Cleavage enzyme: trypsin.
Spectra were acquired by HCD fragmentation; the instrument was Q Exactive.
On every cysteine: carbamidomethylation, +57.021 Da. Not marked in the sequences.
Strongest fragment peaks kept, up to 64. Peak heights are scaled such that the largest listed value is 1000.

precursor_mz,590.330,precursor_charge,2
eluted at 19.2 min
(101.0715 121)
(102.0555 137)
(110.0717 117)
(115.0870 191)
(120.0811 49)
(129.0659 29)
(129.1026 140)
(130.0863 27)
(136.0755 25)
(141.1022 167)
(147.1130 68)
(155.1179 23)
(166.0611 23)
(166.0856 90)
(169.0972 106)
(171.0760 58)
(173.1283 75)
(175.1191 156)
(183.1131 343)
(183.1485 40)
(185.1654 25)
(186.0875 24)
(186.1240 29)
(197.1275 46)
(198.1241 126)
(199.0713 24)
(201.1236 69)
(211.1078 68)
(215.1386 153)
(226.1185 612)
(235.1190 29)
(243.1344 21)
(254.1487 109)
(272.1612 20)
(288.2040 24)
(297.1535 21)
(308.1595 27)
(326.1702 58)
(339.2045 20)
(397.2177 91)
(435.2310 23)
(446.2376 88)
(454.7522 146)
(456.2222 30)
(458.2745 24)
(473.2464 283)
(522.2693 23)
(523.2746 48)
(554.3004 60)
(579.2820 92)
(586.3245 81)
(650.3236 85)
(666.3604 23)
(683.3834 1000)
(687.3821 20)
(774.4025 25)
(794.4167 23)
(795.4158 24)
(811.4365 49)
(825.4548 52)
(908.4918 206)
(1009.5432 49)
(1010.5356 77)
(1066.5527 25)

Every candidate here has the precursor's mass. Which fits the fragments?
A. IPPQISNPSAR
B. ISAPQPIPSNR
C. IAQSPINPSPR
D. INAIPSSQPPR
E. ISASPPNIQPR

B, ISAPQPIPSNR. Matching b and y ions: 2 for A, 10 for B, 4 for C, 5 for D and 6 for E.

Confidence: almost certain, 99%
Peak labels:
Imm-Q: 101.0715
int(AP-CO): 141.1022
int(AP): 169.0972
a2: 173.1283
y1: 175.1191
b2-H2O: 183.1131
int(PQ-CO): 198.1241
b2: 201.1236
int(PQ): 226.1185
b3-H2O: 254.1487
b3: 272.1612
int(APQ): 297.1535
int(QPI): 339.2045
y7-H2O++: 397.2177
y8-NH3++: 446.2376
y8++: 454.7522
y4-NH3: 456.2222
y4: 473.2464
y5: 586.3245
y6-NH3: 666.3604
y6: 683.3834
y7-NH3: 794.4167
y7: 811.4365
y8: 908.4918
y10: 1066.5527